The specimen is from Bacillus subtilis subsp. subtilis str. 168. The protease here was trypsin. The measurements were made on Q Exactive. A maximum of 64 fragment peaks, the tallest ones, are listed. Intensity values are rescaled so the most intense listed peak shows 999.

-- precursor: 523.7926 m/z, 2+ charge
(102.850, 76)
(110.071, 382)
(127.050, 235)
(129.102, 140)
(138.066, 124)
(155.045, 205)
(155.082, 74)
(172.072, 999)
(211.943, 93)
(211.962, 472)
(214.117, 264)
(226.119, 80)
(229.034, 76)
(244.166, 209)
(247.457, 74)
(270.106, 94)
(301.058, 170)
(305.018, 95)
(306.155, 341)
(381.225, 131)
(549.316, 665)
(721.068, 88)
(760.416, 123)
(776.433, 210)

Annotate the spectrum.
244.166 [y2]; 381.225 [y3]; 549.316 [y5]; 172.072 [b2]; 129.102 [y1-H2O]; 155.045 [b2-NH3]; 214.117 [int. NV]; 306.155 [int. PAH]; 110.071 [imm. H]

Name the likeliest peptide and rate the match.
GNVNIPAHPK (very high, 99%)

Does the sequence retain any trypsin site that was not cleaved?
It has none.

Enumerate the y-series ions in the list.
y2, y3 and y5.